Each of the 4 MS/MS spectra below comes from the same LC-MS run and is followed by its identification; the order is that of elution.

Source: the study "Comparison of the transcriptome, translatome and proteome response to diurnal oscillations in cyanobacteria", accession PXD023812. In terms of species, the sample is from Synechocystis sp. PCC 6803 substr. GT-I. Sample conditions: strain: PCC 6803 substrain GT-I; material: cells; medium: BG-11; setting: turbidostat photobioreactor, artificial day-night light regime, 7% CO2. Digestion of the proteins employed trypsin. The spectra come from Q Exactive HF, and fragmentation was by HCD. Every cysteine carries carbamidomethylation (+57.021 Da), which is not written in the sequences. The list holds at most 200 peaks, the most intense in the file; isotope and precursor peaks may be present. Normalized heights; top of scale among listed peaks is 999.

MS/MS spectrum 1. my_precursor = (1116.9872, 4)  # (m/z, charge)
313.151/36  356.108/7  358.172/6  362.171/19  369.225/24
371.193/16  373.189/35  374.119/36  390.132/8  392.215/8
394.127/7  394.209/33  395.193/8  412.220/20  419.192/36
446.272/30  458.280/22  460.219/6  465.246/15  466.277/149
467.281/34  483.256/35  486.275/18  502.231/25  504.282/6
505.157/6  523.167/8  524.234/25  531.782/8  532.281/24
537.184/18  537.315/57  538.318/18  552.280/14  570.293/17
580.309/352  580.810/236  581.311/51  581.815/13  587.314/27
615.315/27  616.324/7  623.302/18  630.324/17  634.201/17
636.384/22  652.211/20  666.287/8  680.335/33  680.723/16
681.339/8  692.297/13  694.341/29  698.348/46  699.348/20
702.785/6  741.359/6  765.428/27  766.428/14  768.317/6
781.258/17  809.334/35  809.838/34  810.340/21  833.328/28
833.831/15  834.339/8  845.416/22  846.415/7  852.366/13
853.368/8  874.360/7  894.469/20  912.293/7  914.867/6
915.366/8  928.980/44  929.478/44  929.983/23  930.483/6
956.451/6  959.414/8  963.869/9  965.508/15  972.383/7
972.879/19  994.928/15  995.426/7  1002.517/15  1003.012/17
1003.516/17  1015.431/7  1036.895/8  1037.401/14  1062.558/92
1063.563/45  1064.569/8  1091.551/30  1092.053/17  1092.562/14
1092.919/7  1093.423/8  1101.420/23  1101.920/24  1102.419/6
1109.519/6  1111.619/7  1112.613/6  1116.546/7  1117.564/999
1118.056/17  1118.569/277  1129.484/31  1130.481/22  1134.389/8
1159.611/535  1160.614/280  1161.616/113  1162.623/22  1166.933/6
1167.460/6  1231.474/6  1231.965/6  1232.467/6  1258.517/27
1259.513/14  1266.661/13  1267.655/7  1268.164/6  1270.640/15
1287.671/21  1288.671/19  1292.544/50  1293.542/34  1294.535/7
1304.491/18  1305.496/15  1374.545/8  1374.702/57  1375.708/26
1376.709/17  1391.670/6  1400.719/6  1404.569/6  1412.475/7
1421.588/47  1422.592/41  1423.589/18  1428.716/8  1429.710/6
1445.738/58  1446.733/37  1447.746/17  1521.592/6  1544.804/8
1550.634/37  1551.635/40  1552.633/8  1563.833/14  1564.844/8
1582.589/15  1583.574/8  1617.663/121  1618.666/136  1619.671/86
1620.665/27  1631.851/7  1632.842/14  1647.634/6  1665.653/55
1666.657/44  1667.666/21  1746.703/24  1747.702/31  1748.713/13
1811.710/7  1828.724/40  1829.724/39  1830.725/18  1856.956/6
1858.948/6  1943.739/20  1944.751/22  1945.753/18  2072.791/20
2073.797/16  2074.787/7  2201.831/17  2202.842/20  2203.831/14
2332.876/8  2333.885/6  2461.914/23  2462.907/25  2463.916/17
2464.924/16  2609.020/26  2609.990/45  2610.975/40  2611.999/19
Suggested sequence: DFVGISEHDEYEEDYDEEMEFPQSVASQPPAEEVAPPPR
Match probability: 0.99
Marked peaks: [(313.151, "int(PQS)"), (356.108, "int(EED-H2O)"), (362.171, "b_3"), (369.225, "y_3"), (373.189, "int(FPQ)"), (374.119, "int(EED)"), (390.132, "int(EEM)"), (394.127, "int(DYD)"), (394.209, "int(QPPA)"), (395.193, "int(PPAE)"), (412.220, "int(PQSV)"), (419.192, "b_4"), (460.219, "int(FPQS)"), (466.277, "y_4"), (467.281, "y_4 iso1"), (483.256, "y_9^2"), (502.231, "int(EFPQ)"), (504.282, "a_5"), (505.157, "int(DEEM)"), (523.167, "int(EDYD)"), (524.234, "int(PPAEE)"), (531.782, "y_10^2"), (532.281, "b_5"), (537.184, "int(DEYE)"), (537.315, "y_5"), (538.318, "y_5 iso1"), (580.309, "y_11^2"), (580.810, "y_11^2 iso1"), (581.311, "y_11^2 iso2"), (581.815, "y_11^2 iso3"), (623.302, "int(PPAEEV)"), (636.384, "y_6"), (765.428, "y_7"), (766.428, "y_7 iso1"), (833.328, "b_14^2"), (833.831, "b_14^2 iso1"), (834.339, "b_14^2 iso2"), (894.469, "y_8"), (914.867, "b_15^2"), (915.366, "b_15^2 iso1"), (928.980, "y_18^2"), (929.478, "y_18^2 iso1"), (929.983, "y_18^2 iso2"), (930.483, "y_18^2 iso3"), (965.508, "y_9"), (972.383, "b_16^2"), (1002.517, "y_19^2"), (1003.012, "y_19^2 iso1"), (1003.516, "y_19^2 iso2"), (1036.895, "b_17^2"), (1037.401, "b_17^2 iso1"), (1062.558, "y_10"), (1063.563, "y_10 iso1"), (1064.569, "y_10 iso2"), (1101.420, "b_18^2"), (1101.920, "b_18^2 iso1"), (1102.419, "b_18^2 iso2"), (1129.484, "b_10"), (1130.481, "b_10 iso1"), (1159.611, "y_11"), (1160.614, "y_11 iso1"), (1161.616, "y_11 iso2"), (1162.623, "y_11 iso3"), (1166.933, "b_19^2"), (1270.640, "y_12-NH3"), (1287.671, "y_12"), (1288.671, "y_12 iso1"), (1292.544, "b_11"), (1293.542, "b_11 iso1"), (1294.535, "b_11 iso2"), (1374.702, "y_13"), (1375.708, "y_13 iso1"), (1376.709, "y_13 iso2"), (1421.588, "b_12"), (1422.592, "b_12 iso1"), (1423.589, "b_12 iso2"), (1428.716, "y_14-NH3"), (1429.710, "y_14-NH3 iso1"), (1445.738, "y_14"), (1446.733, "y_14 iso1"), (1447.746, "y_14 iso2"), (1544.804, "y_15"), (1550.634, "b_13"), (1551.635, "b_13 iso1"), (1552.633, "b_13 iso2"), (1631.851, "y_16"), (1647.634, "b_14-H2O"), (1665.653, "b_14"), (1666.657, "b_14 iso1"), (1667.666, "b_14 iso2"), (1828.724, "b_15"), (1829.724, "b_15 iso1"), (1830.725, "b_15 iso2"), (1856.956, "y_18"), (1943.739, "b_16"), (1944.751, "b_16 iso1"), (1945.753, "b_16 iso2"), (2072.791, "b_17"), (2073.797, "b_17 iso1"), (2074.787, "b_17 iso2"), (2201.831, "b_18"), (2202.842, "b_18 iso1"), (2203.831, "b_18 iso2"), (2332.876, "b_19"), (2333.885, "b_19 iso1"), (2461.914, "b_20"), (2462.907, "b_20 iso1"), (2463.916, "b_20 iso2"), (2464.924, "b_20 iso3")]

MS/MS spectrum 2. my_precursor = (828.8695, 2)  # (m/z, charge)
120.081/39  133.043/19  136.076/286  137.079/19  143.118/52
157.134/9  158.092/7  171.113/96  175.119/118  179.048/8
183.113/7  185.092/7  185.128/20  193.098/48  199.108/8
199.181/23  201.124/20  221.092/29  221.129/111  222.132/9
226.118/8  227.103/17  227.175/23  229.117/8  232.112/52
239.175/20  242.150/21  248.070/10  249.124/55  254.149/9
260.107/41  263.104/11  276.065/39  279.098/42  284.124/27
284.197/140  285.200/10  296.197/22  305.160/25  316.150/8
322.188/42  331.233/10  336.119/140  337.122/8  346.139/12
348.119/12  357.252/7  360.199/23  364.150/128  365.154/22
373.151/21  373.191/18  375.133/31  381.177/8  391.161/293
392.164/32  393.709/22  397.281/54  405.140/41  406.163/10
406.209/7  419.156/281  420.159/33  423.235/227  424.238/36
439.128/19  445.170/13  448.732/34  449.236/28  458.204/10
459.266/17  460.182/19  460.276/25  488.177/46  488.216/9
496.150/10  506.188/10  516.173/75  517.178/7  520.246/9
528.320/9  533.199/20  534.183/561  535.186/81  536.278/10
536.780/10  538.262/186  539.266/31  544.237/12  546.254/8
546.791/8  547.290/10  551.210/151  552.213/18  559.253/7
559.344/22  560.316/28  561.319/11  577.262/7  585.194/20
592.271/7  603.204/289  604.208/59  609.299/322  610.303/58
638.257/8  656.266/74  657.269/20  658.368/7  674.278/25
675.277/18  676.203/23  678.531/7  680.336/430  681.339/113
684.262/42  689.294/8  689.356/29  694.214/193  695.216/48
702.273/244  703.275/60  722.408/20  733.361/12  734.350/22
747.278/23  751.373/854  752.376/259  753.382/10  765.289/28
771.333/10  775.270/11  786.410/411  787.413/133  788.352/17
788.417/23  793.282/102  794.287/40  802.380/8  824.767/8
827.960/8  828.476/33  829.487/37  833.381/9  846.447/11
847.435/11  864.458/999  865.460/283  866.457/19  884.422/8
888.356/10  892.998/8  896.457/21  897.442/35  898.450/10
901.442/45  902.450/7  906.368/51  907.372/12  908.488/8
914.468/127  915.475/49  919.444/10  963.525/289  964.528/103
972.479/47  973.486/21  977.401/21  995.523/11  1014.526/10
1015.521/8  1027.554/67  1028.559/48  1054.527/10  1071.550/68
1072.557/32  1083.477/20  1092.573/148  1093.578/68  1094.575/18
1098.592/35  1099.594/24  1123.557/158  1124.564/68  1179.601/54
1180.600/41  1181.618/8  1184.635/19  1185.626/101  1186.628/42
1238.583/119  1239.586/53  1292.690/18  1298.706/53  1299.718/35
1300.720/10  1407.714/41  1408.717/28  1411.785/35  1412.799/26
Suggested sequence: (-17.03)-QSGYDCVIAAADTFR
Match probability: 0.99
Marked peaks: [(120.081, "imm(F)"), (133.043, "imm(C(cam))"), (136.076, "imm(Y)"), (137.079, "imm(Y) iso1"), (157.134, "int(IA-CO)"), (158.092, "y_1-NH3"), (175.119, "y_1"), (185.128, "int(IA)"), (193.098, "int(GY-CO)"), (221.092, "int(GY)"), (221.129, "int(TF-CO)"), (222.132, "int(TF-CO) iso1"), (232.112, "int(CV-CO)"), (248.070, "int(DC-CO)"), (249.124, "int(TF)"), (260.107, "int(CV)"), (276.065, "int(DC)"), (279.098, "int(YD)"), (284.197, "int(VIA)"), (285.200, "int(VIA) iso1"), (305.160, "y_2-NH3"), (322.188, "y_2"), (336.119, "int(GYD)"), (337.122, "int(GYD) iso1"), (346.139, "int(DTF-H2O)"), (364.150, "int(DTF)"), (365.154, "int(DTF) iso1"), (373.191, "int(CVI)"), (375.133, "int(DCV)"), (391.161, "a_4"), (392.164, "a_4 iso1"), (406.209, "y_3-NH3"), (419.156, "b_4"), (420.159, "b_4 iso1"), (423.235, "y_3"), (424.238, "y_3 iso1"), (439.128, "int(YDC)"), (488.216, "int(DCVI)"), (496.150, "int(GYDC)"), (506.188, "a_5"), (516.173, "b_5-H2O"), (517.178, "b_5-H2O iso1"), (520.246, "y_4-H2O"), (534.183, "b_5"), (535.186, "b_5 iso1"), (538.262, "y_4"), (539.266, "y_4 iso1"), (592.271, "y_5-NH3"), (609.299, "y_5"), (610.303, "y_5 iso1"), (676.203, "b_6-H2O"), (680.336, "y_6"), (681.339, "y_6 iso1"), (694.214, "b_6"), (695.216, "b_6 iso1"), (733.361, "y_7-H2O"), (734.350, "y_7-NH3"), (751.373, "y_7"), (752.376, "y_7 iso1"), (753.382, "y_7 iso2"), (765.289, "a_7"), (775.270, "b_7-H2O"), (793.282, "b_7"), (794.287, "b_7 iso1"), (846.447, "y_8-H2O"), (847.435, "y_8-NH3"), (864.458, "y_8"), (865.460, "y_8 iso1"), (866.457, "y_8 iso2"), (888.356, "b_8-H2O"), (906.368, "b_8"), (907.372, "b_8 iso1"), (963.525, "y_9"), (964.528, "y_9 iso1"), (977.401, "b_9"), (1123.557, "y_10"), (1124.564, "y_10 iso1"), (1238.583, "y_11"), (1239.586, "y_11 iso1")]

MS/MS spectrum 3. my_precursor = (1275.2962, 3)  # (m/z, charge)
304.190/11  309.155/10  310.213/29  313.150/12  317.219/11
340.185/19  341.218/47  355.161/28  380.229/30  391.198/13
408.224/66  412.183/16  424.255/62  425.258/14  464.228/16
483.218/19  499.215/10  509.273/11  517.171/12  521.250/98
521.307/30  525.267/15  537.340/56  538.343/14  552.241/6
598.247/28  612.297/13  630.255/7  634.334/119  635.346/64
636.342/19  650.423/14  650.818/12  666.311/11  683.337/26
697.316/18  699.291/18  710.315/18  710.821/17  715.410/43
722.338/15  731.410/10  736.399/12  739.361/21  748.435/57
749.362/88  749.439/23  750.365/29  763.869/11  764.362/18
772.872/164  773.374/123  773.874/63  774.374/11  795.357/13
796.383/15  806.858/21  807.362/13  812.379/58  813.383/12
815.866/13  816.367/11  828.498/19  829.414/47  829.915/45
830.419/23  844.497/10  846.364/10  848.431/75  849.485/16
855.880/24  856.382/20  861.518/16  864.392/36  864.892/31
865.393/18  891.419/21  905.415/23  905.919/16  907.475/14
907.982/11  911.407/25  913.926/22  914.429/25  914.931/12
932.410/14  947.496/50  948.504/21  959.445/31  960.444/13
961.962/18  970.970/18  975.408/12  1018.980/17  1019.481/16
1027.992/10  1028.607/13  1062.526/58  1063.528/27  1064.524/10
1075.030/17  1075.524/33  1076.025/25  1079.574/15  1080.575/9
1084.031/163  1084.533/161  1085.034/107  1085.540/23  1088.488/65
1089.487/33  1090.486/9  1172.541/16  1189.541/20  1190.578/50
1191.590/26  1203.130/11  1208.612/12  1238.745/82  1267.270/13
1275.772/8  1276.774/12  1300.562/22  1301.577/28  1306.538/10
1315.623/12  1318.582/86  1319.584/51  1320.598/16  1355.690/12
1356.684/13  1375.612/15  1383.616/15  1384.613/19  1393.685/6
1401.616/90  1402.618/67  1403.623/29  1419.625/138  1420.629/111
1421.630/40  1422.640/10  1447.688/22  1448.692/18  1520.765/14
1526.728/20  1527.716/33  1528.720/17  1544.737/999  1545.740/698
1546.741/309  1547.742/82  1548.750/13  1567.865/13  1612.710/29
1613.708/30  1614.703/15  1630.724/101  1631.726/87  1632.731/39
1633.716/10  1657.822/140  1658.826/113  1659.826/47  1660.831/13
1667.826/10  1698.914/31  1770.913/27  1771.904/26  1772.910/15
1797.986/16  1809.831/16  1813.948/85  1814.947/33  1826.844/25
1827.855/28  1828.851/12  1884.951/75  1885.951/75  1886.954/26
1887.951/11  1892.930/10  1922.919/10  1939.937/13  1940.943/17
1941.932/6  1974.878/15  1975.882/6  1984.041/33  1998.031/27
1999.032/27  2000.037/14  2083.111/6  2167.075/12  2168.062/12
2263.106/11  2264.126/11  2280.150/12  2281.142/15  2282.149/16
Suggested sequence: LPEANSAEFETETPNPVINLLPEQQDVVDLGGTMR
Match probability: 0.98
Marked peaks: [(309.155, "y_6-NH3^2"), (310.213, "int(PVI)"), (313.150, "int(TPN)"), (340.185, "b_3"), (341.218, "int(INL)"), (355.161, "int(PEQ)"), (408.224, "int(PNPV)"), (412.183, "int(PEAN)"), (424.255, "int(NPVI)"), (425.258, "int(NPVI) iso1"), (464.228, "y_4"), (483.218, "int(PEQQ)"), (499.215, "int(PEANS)"), (521.250, "y_5"), (521.307, "int(PNPVI)"), (525.267, "b_5"), (537.340, "int(PVINL)"), (538.343, "int(PVINL) iso1"), (598.247, "int(PEQQD)"), (612.297, "b_6"), (634.334, "y_6"), (650.423, "int(PVINLL)"), (650.818, "y_12-H2O^2"), (666.311, "b_7-NH3"), (683.337, "b_7"), (697.316, "int(PEQQDV)"), (749.362, "y_7"), (750.365, "y_7 iso1"), (763.869, "y_14-H2O^2"), (764.362, "y_14-NH3^2"), (772.872, "y_14^2"), (773.374, "y_14^2 iso1"), (773.874, "y_14^2 iso2"), (774.374, "y_14^2 iso3"), (795.357, "b_8-NH3"), (812.379, "b_8"), (813.383, "b_8 iso1"), (829.414, "y_15^2"), (829.915, "y_15^2 iso1"), (830.419, "y_15^2 iso2"), (848.431, "y_8"), (947.496, "y_9"), (948.504, "y_9 iso1"), (959.445, "b_9"), (960.444, "b_9 iso1"), (1062.526, "y_10"), (1063.528, "y_10 iso1"), (1064.524, "y_10 iso2"), (1088.488, "b_10"), (1089.487, "b_10 iso1"), (1090.486, "b_10 iso2"), (1189.541, "b_11"), (1190.578, "y_11"), (1191.590, "y_11 iso1"), (1203.130, "y_22^2"), (1300.562, "b_12-H2O"), (1318.582, "b_12"), (1319.584, "b_12 iso1"), (1320.598, "b_12 iso2"), (1401.616, "b_13-H2O"), (1402.618, "b_13-H2O iso1"), (1403.623, "b_13-H2O iso2"), (1419.625, "b_13"), (1420.629, "b_13 iso1"), (1421.630, "b_13 iso2"), (1422.640, "b_13 iso3"), (1447.688, "y_13"), (1448.692, "y_13 iso1"), (1526.728, "y_14-H2O"), (1527.716, "y_14-NH3"), (1528.720, "y_14-NH3 iso1"), (1544.737, "y_14"), (1545.740, "y_14 iso1"), (1546.741, "y_14 iso2"), (1547.742, "y_14 iso3"), (1612.710, "b_15-H2O"), (1613.708, "b_15-H2O iso1"), (1614.703, "b_15-H2O iso2"), (1630.724, "b_15"), (1631.726, "b_15 iso1"), (1632.731, "b_15 iso2"), (1657.822, "y_15"), (1658.826, "y_15 iso1"), (1659.826, "y_15 iso2"), (1660.831, "y_15 iso3"), (1770.913, "y_16"), (1771.904, "y_16 iso1"), (1772.910, "y_16 iso2"), (1809.831, "b_17-NH3"), (1826.844, "b_17"), (1827.855, "b_17 iso1"), (1828.851, "b_17 iso2"), (1884.951, "y_17"), (1885.951, "y_17 iso1"), (1886.954, "y_17 iso2"), (1887.951, "y_17 iso3"), (1939.937, "b_18"), (1940.943, "b_18 iso1"), (1941.932, "b_18 iso2"), (1998.031, "y_18"), (1999.032, "y_18 iso1"), (2000.037, "y_18 iso2"), (2263.106, "b_21-NH3"), (2264.126, "b_21-NH3 iso1"), (2280.150, "b_21"), (2281.142, "b_21 iso1"), (2282.149, "b_21 iso2")]

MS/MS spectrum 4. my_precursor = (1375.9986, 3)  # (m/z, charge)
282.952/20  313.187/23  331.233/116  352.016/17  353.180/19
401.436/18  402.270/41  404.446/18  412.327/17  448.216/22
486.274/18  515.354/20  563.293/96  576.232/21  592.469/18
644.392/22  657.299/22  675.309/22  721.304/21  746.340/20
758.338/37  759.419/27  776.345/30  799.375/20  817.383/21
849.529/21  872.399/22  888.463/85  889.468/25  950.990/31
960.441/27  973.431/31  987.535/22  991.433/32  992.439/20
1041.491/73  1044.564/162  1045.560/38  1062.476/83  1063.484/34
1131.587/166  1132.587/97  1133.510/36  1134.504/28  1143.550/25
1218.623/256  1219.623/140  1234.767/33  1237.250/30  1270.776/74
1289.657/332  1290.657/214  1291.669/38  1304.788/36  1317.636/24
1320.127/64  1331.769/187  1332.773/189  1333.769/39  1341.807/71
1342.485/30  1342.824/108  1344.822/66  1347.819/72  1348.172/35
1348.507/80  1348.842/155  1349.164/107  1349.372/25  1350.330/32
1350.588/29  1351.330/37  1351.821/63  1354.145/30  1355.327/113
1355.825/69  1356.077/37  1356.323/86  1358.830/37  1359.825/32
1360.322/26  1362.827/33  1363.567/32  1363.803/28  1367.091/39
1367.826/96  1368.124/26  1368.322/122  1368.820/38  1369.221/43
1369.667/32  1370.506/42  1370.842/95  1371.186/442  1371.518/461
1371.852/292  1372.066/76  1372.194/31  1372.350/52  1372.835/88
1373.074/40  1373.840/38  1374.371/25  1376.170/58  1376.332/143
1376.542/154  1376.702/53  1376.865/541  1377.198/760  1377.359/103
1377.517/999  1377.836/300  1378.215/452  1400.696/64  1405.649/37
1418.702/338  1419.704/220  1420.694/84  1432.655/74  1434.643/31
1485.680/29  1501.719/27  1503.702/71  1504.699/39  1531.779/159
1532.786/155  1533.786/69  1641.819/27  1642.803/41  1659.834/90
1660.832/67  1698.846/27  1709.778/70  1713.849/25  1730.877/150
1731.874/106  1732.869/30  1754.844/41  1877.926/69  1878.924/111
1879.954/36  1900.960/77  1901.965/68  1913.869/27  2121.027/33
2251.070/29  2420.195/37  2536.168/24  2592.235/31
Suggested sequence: VLDM(+15.99)EATSQAAGELAGFGIENQFAQLEASSGVEDELAALK
Match probability: 0.99
Marked peaks: [(313.187, "int(AQL)"), (331.233, "y_3"), (402.270, "y_4"), (515.354, "y_5"), (644.392, "y_6"), (657.299, "b_6-H2O"), (675.309, "b_6"), (758.338, "b_7-H2O"), (759.419, "y_7"), (776.345, "b_7"), (888.463, "y_8"), (889.468, "y_8 iso1"), (973.431, "b_9-H2O"), (987.535, "y_9"), (991.433, "b_9"), (992.439, "b_9 iso1"), (1044.564, "y_10"), (1045.560, "y_10 iso1"), (1062.476, "b_10"), (1063.484, "b_10 iso1"), (1131.587, "y_11"), (1132.587, "y_11 iso1"), (1133.510, "b_11"), (1134.504, "b_11 iso1"), (1218.623, "y_12"), (1219.623, "y_12 iso1"), (1289.657, "y_13"), (1290.657, "y_13 iso1"), (1291.669, "y_13 iso2"), (1400.696, "y_14-H2O"), (1418.702, "y_14"), (1419.704, "y_14 iso1"), (1432.655, "b_14"), (1485.680, "b_15-H2O"), (1503.702, "b_15"), (1504.699, "b_15 iso1"), (1531.779, "y_15"), (1532.786, "y_15 iso1"), (1533.786, "y_15 iso2"), (1641.819, "y_16-H2O"), (1642.803, "y_16-NH3"), (1659.834, "y_16"), (1660.832, "y_16 iso1"), (1713.849, "y_17-NH3"), (1730.877, "y_17"), (1731.874, "y_17 iso1"), (1732.869, "y_17 iso2")]